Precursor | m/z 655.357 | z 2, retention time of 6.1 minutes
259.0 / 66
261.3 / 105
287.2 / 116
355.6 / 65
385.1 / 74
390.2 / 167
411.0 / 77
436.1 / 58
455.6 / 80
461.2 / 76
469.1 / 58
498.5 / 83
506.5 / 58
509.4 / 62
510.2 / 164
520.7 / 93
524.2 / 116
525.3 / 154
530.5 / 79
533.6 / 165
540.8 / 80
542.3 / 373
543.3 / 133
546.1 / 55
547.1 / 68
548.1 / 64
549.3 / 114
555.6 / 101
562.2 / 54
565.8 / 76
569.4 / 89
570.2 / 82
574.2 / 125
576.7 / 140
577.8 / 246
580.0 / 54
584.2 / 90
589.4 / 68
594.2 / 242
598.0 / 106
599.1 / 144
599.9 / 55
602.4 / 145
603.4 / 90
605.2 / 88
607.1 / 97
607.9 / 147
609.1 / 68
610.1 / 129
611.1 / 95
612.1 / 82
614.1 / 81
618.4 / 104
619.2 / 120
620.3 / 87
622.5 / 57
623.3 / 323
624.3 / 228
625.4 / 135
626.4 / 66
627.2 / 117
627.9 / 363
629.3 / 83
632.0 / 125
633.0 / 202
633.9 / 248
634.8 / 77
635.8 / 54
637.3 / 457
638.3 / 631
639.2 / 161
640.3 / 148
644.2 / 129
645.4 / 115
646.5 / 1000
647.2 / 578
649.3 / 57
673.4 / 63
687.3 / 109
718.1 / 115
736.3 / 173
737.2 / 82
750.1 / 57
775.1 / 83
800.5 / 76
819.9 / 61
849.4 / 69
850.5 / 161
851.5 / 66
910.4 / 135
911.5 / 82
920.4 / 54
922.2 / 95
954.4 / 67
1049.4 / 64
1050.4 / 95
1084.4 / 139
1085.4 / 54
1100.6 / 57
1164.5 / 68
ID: IFEALLIM[Oxidation]ESK 99%
Modified residues: oxidation on M8
Chemical formula: C60H100N12O18S
Matched intensity: 25%
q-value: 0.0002
Measured neutral mass: 1308.699 Da
Order not shown by the fragments: I1-F2, M8-K11
Identified fragments: y4 at 510.2 | y5 at 623.3 | y6 at 736.3 | y7 at 849.4 | y8 at 920.4 | y9^2 at 525.3 | b2 at 261.3 | b3 at 390.2 | b4 at 461.2 | b5 at 574.2 | b6 at 687.3 | b7 at 800.5 | precursor-H2O^2 at 646.5 | precursor-NH3^2 at 647.2 | y6 iso1 at 737.2

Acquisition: Recorded for this sample: run type: standard; material: synthetic tryptic peptide pool. Mass spectrometer Orbitrap Fusion ETD, fragmentation CID. Fragment m/z values are accurate only to about 0.5. Source: synthetic peptides.